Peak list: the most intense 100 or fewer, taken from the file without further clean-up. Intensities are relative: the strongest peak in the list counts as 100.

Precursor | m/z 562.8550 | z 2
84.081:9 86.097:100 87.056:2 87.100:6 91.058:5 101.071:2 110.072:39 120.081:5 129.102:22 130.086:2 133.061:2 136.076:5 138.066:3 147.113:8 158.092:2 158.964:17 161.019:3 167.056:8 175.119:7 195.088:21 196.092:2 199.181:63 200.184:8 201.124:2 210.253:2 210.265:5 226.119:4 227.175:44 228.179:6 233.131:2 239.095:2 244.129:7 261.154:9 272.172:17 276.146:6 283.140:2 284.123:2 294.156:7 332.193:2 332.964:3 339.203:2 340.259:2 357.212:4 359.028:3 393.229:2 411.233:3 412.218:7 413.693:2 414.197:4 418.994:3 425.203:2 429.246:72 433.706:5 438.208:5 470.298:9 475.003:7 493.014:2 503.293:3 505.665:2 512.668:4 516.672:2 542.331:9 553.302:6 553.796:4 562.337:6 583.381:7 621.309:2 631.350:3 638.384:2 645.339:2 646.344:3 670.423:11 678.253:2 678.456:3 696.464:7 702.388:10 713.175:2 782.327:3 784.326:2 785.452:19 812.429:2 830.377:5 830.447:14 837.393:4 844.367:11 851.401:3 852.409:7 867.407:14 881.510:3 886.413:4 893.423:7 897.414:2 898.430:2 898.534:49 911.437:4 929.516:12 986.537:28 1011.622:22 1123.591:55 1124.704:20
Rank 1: ILLDKIPANK, 99%
Mods: none; Elemental formula: C52H93N13O14; Theoretical neutral mass: 1123.6965 Da; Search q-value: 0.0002; Organism: Candidatus Nitrosocaldus
Fragment ions: y1+ at 147.113 | y2+ at 261.154 | y3+ at 332.193 | y4+ at 429.246 | y5+ at 542.331 | y6+ at 670.423 | y7+ at 785.452 | y7++ at 393.229 | y8+ at 898.534 | y9+ at 1011.622 | b2+ at 227.175 | b3+ at 340.259 | b5+ at 583.381 | b6+ at 696.464 | y1-H2O+ at 129.102 | y1-NH3+ at 130.086 | y2-NH3+ at 244.129 | y4-H2O+ at 411.233 | y4-NH3+ at 412.218 | y8-NH3+ at 881.510 | b6-H2O+ at 678.456 | a2+ at 199.181 | precursor+ at 1124.704 | internal PAN at 283.140 | internal LDK at 357.212 | internal LLDK at 470.298 | imm K-NH3 at 84.081 | imm L/I at 86.097 | imm N at 87.056 | imm L/I isotope at 87.100 | a2+ isotope at 200.184 | b2+ isotope at 228.179

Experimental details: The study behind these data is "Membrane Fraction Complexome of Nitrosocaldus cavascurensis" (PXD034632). The sample was sourced from Candidatus Nitrosocaldus cavascurensis. The study investigates the subunit composition of the archaeal ammonia monooxygenase (AMO) complex using blue-native PAGE complexome profiling of membrane protein complexes. This dataset covers the thermophilic ammonia-oxidizing archaeon Nitrosocaldus cavascurensis, grown as a bioreactor batch culture; selected gel bands from one membrane preparation were analysed by mass spectrometry. Sample details: material: cell membrane fraction; medium: freshwater medium with 1 mM ammonium chloride and 1 mM pyruvate; setting: bioreactor batch culture at 68 °C, pH 7.0; extract: n-dodecyl-beta-D-maltoside solubilized membrane proteins, blue-native PAGE gel bands. enzyme=trypsin. Acquisition was done on Q Exactive HF. Fragment m/z values are singly charged equivalents where a charge could be assigned, and as recorded otherwise.